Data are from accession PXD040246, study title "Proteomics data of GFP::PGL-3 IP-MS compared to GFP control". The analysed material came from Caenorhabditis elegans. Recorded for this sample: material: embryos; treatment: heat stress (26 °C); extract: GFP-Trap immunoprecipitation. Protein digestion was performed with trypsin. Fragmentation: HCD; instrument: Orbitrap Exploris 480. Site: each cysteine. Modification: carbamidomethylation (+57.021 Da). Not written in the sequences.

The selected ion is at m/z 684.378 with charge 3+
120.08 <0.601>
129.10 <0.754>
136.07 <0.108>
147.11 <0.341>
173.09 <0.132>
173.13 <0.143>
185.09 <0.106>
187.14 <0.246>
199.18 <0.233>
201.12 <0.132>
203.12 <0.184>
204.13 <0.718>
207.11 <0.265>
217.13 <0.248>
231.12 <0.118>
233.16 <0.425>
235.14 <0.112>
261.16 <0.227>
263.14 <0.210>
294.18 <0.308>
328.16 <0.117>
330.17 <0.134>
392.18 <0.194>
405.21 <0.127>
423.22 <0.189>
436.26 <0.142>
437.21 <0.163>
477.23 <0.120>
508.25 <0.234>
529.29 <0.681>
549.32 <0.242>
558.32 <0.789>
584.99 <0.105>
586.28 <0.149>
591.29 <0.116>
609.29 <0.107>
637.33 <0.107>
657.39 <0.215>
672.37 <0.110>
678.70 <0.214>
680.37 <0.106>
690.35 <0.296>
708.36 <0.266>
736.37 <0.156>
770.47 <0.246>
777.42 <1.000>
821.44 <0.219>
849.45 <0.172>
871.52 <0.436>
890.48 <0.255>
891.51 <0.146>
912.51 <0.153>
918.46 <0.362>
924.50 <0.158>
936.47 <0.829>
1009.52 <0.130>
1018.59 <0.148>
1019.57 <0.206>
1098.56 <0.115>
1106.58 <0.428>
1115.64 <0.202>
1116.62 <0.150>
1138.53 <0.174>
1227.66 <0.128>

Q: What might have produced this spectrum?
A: EGIHATVIDPFTIKPLDGK 99%

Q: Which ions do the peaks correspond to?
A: {"imm F": 120.08, "y1-H2O": 129.10, "y1": 147.11, "int. AT": 173.09, "int. TV-CO": 173.13, "int. TV": 201.12, "y2": 204.13, "y8²⁺": 436.26, "b4": 437.21, "b5": 508.25, "y5": 529.29, "y10-H2O²⁺": 549.32, "y10²⁺": 558.32, "b6-H2O": 591.29, "b6": 609.29, "y6": 657.39, "prec-NH3³⁺": 678.70, "b7-H2O": 690.35, "b7": 708.36, "y7": 770.47, "b8": 821.44, "y8": 871.52, "b9-H2O": 918.46, "b17²⁺": 924.50, "b9": 936.47, "y9": 1018.59, "y10": 1115.64}

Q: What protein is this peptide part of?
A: transketolase (tkt-1, O17759), residues 523 to 541.

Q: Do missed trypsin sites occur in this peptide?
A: There are none.